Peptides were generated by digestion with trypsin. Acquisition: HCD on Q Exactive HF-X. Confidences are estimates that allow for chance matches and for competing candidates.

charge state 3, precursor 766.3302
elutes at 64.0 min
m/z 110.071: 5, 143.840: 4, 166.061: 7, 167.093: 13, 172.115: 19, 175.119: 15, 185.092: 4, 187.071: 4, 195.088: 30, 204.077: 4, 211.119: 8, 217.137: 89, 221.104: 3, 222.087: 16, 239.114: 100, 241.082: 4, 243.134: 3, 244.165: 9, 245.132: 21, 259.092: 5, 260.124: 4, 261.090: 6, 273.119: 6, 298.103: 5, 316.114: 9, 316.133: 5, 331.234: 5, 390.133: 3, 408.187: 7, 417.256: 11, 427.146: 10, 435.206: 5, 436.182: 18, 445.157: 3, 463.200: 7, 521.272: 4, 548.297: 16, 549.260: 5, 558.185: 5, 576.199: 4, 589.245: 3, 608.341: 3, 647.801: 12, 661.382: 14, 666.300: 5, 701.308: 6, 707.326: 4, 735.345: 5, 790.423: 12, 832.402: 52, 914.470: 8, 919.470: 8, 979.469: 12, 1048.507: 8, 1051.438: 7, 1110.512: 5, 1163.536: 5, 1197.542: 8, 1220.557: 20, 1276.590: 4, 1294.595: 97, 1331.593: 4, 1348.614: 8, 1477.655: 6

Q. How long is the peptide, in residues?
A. Residue count: 18.

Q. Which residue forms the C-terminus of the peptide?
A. Residue: arginine (R).

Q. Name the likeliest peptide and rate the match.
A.
  MIEGEEMEQGDEEELMK(gg)R: almost certain

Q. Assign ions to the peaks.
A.
- 217.137: a2
- 245.132: b2
- 1220.557: y9
- 548.297: y3
- 175.119: y1
- 661.382: y4
- 790.423: y5
- 417.256: y2
- 316.114: int EGE
- 1348.614: y10
- 919.470: y6
- 1048.507: y7
- 1477.655: y11
- 298.103: int EGE-H2O
- 1163.536: y8
- 666.300: y10-NH3^2
- 1331.593: y10-NH3
- 390.133: int EEM
- 445.157: int EGEE

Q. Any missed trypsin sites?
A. No site was missed.

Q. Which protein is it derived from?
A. Permease of the major facilitator superfamily (A0A0F7SG50), residues 400 to 417.

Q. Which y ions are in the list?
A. y1, y2, y3, y4, y5, y6, y7, y8, y9, y10 and y11.

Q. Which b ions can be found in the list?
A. b2.